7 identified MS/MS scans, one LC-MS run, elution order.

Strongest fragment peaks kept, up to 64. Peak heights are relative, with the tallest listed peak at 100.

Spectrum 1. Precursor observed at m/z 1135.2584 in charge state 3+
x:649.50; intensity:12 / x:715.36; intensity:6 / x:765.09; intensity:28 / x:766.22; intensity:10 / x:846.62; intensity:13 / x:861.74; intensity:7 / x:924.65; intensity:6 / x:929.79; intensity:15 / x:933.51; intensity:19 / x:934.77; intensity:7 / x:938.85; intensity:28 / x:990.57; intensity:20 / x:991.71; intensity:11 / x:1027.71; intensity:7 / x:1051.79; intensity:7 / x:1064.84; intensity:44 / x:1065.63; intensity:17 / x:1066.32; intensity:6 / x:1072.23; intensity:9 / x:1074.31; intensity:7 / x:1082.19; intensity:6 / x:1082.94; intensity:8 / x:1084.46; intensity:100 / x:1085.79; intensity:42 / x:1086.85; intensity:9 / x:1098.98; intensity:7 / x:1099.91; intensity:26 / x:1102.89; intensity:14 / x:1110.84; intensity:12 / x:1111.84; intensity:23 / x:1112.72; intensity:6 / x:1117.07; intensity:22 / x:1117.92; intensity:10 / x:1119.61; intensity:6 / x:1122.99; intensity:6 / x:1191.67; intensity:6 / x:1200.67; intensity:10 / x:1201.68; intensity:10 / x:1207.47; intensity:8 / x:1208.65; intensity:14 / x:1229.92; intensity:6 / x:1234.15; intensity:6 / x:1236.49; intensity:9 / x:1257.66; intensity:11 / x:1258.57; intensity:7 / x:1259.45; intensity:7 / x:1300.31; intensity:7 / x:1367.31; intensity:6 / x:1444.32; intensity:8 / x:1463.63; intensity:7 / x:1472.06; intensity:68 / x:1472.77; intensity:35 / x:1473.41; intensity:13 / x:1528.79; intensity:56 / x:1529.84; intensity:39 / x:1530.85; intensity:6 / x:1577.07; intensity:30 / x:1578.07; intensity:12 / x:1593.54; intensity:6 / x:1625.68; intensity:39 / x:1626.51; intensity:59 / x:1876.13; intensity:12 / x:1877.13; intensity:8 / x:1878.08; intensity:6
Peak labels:
933.51  y9
990.57  y10
1200.67  y12
1257.66  y13
1528.79  y16
765.09  y16++
846.62  y17++
1098.98  y22++
1472.06  y30++
1577.07  y32++
1051.79  y32+++
1625.68  y33++
715.36  b8
1110.84  b12
1876.13  b19
938.85  b19++
1074.31  b22++
1102.89  b23++
1236.49  b26++
929.79  b19-H2O++
991.71  y10 isotope
1201.68  y12 isotope
1258.57  y13 isotope
1529.84  y16 isotope
1877.13  b19 isotope
Assignment: GPPPIPGVGKPLPPSYGTYPSSGPLGPGSTSSLER - 90%

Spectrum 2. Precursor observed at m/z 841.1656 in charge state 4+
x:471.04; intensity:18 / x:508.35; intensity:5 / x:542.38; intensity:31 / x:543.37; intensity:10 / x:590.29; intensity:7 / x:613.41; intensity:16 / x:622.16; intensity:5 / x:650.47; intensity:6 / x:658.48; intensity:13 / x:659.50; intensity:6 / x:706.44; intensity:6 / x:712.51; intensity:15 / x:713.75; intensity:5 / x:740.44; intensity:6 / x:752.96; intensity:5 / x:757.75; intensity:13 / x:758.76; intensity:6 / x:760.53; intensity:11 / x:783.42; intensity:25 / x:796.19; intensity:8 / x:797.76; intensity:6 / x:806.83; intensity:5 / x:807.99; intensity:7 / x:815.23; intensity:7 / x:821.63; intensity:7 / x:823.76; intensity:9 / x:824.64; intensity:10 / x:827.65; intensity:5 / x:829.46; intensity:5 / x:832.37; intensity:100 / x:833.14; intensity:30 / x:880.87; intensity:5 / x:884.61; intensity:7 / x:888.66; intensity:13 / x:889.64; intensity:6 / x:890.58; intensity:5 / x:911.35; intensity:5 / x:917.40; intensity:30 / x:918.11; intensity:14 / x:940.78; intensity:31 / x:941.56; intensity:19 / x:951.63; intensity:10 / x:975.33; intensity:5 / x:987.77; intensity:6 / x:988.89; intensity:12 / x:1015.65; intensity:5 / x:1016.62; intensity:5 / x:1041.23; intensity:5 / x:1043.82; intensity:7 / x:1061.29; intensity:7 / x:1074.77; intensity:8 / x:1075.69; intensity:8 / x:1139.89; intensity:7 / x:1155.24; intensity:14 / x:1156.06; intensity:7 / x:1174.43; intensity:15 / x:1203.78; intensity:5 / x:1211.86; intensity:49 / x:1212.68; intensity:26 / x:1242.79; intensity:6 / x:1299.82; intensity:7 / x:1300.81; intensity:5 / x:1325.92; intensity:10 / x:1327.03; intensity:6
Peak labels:
542.38  y5
613.41  y6
712.51  y7
940.78  y9
471.04  y9++
1061.29  y21++
1174.43  y23++
783.42  y23+++
740.44  b7
1015.65  b10
1155.24  b23++
1211.86  b24++
1325.92  b26++
543.37  y5 isotope
Assignment: VQALNDVGFAPEPAAVM[Oxidation]GHSGEDLPMVAPGNVR - 90%

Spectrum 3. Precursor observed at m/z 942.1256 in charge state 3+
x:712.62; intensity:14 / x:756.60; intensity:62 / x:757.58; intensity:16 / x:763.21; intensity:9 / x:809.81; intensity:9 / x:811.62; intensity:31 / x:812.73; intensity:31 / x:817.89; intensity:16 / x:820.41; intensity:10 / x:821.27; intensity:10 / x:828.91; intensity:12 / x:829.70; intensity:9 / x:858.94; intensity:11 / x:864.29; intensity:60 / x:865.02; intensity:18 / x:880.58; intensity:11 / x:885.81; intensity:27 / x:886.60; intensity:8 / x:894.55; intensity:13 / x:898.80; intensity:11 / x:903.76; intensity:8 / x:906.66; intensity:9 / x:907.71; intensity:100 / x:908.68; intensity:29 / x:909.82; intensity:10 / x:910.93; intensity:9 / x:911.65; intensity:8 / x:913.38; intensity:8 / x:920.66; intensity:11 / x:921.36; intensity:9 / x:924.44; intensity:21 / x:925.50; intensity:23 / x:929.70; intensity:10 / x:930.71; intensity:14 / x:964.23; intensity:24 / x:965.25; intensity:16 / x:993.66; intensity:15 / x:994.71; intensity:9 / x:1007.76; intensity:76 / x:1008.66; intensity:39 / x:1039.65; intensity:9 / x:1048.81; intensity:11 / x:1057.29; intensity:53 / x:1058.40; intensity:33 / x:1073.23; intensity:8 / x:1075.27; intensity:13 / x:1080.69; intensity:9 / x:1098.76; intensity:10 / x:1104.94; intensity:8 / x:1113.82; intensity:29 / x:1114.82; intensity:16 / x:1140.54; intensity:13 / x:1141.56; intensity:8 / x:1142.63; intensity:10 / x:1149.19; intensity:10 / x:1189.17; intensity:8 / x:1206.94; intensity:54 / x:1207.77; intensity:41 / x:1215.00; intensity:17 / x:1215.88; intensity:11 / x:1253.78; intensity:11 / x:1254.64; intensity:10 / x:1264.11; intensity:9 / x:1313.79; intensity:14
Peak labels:
756.60  y14++
864.29  y16++
907.71  y17++
964.23  y18++
1007.76  y19++
1057.29  y20++
1113.82  y21++
1206.94  y22++
1098.76  b10
1313.79  b12
820.41  y15++ or b15++
1080.69  b10-H2O or b20-H2O++
Assignment: VAEIWIVSLSSQPIDHEDSAM[Oxidation]QAGPK - 90%

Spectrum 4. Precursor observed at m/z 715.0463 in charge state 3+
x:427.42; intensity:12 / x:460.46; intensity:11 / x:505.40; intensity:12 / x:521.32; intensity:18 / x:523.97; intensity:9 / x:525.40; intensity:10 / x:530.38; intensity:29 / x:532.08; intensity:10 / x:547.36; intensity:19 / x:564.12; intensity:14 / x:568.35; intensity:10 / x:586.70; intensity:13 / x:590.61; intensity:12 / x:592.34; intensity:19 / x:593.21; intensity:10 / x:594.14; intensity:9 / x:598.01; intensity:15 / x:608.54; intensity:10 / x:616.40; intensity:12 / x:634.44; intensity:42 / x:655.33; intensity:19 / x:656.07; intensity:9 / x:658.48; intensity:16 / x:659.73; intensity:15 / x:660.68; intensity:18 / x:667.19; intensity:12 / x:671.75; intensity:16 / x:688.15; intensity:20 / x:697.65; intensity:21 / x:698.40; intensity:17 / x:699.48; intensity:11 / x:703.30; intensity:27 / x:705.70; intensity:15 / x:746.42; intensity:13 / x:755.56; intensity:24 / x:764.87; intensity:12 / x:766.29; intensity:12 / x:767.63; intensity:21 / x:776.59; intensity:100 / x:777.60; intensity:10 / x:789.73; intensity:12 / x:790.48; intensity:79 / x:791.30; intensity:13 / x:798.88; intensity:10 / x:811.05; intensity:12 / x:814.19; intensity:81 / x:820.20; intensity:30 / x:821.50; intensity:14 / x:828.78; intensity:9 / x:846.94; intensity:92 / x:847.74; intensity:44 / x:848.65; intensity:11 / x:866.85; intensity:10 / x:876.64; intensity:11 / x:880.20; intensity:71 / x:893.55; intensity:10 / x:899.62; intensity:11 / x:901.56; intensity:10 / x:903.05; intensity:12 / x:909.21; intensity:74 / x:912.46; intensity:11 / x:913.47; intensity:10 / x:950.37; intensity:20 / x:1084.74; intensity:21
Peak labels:
460.46  y4
547.36  y5
634.44  y6
776.59  y15++
820.20  y16++
893.55  y17++
950.37  y18++
505.40  b4
592.34  b5
1084.74  b10
755.56  b14++
616.40  y6-H2O
530.38  y10++ or y5-NH3
Assignment: LMLFSPPGQLPQSLSSPSTR - 90%

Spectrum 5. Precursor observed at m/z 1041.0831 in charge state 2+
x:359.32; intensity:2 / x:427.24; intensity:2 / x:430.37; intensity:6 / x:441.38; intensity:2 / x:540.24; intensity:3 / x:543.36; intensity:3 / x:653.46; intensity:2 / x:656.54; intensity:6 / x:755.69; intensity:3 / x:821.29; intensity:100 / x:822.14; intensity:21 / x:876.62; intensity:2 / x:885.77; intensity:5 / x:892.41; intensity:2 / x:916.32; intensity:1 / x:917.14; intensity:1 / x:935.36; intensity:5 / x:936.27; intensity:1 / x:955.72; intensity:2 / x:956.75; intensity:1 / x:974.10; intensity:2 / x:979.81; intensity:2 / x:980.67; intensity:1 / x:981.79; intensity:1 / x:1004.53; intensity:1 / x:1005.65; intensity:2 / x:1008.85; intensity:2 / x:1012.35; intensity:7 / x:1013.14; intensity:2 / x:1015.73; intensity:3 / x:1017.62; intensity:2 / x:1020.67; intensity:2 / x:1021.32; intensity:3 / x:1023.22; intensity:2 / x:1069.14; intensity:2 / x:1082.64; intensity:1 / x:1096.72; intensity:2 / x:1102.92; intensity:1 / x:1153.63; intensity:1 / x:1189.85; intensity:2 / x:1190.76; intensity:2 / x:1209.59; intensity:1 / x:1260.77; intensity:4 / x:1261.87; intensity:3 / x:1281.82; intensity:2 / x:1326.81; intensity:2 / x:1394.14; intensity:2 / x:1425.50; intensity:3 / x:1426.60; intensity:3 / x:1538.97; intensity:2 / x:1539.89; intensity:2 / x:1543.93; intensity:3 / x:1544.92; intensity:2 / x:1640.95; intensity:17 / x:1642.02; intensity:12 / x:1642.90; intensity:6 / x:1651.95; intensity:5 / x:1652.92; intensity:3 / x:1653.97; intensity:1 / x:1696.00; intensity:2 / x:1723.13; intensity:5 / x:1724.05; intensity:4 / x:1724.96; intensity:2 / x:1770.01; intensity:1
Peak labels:
359.32  y3
430.37  y4
543.36  y5
656.54  y6
755.69  y7
1189.85  y11
1260.77  y12
1543.93  y15
1640.95  y16
885.77  y17++
935.36  y18++
441.38  b4
892.41  b9
1326.81  b13
1538.97  b15
1651.95  b16
1723.13  b17
821.29  y16++ or b8
1261.87  y12 isotope
1539.89  b15 isotope
1544.92  y15 isotope
1642.02  y16 isotope
1652.92  b16 isotope
1724.05  b17 isotope
Assignment: IVVEPPDAASFTVVLLAPSR - 99%

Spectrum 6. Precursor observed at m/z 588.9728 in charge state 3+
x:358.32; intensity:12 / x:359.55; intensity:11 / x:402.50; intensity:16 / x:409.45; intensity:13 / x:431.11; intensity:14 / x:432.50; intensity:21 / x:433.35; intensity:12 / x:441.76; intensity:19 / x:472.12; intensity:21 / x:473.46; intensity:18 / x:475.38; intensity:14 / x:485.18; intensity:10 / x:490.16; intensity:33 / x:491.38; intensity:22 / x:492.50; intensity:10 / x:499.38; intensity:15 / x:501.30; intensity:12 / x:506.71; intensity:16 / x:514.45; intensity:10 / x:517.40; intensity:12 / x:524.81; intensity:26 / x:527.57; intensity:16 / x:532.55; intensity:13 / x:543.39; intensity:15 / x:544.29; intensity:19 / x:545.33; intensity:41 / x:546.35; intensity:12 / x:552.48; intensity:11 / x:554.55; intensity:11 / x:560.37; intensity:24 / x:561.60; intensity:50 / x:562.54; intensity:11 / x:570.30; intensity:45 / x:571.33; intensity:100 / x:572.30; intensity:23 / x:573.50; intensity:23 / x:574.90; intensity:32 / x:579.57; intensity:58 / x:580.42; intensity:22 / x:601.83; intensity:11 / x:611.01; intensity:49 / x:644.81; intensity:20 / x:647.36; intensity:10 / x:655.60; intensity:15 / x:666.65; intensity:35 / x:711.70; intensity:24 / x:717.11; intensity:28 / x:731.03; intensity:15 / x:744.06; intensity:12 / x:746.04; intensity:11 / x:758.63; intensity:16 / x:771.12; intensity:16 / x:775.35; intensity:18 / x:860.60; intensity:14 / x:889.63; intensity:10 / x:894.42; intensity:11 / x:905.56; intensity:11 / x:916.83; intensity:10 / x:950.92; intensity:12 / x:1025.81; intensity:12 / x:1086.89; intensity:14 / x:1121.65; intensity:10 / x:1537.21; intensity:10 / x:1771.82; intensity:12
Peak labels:
432.50  y4
545.33  y5
644.81  y6
758.63  y7
905.56  y8
860.60  b8
431.11  b8++
1121.65  b10
561.60  b10++
611.01  b11++
717.11  b13++
527.57  y5-H2O
552.48  b10-H2O++
546.35  y5 isotope
Assignment: IPASVC[Carbamidomethyl]TMFNVLVDAK - 90%

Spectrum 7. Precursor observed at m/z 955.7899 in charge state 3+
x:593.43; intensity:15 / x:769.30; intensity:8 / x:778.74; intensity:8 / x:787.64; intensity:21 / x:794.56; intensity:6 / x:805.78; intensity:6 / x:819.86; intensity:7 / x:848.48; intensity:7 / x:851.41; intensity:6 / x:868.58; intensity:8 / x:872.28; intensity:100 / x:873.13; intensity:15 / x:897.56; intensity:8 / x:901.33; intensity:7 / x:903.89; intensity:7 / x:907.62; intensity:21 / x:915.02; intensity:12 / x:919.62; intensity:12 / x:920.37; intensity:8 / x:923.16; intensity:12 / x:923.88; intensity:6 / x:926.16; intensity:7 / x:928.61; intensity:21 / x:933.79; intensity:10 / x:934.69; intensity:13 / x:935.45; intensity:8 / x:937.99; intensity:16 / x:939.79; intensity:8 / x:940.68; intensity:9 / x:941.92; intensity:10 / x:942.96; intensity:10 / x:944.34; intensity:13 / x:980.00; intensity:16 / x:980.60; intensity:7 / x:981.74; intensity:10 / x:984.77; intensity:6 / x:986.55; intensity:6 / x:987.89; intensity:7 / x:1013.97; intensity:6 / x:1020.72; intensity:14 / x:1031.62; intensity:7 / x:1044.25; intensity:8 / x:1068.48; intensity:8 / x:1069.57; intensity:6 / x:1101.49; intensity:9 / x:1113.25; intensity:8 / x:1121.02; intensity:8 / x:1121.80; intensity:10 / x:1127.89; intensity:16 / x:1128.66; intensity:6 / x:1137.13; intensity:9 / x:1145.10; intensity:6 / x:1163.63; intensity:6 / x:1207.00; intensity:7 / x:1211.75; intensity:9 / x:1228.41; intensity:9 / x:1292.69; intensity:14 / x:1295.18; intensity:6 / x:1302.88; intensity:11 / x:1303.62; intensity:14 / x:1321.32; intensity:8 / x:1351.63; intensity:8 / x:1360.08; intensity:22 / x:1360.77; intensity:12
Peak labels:
593.43  y4
1068.48  y8
787.64  y12++
980.00  y16++
794.56  b7
907.62  b8
1020.72  b9
1121.80  b10
1292.69  b12
1137.13  b20++
1303.62  b22++
1069.57  y8 isotope
Assignment: HLDLSDLILTGNPFTC[Carbamidomethyl]SC[Carbamidomethyl]DIM[Oxidation]WLK - 98%

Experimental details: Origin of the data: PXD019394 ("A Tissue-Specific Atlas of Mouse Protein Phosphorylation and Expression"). The biological source of the sample is Mus musculus. Sample details: run type: fraction series; material: brain; extract: whole proteome, in-gel tryptic digest; fraction: 4. The protease here was trypsin. Fragmentation by CID; spectra measured on LTQ Orbitrap. Fragment tolerance: 0.5 m/z.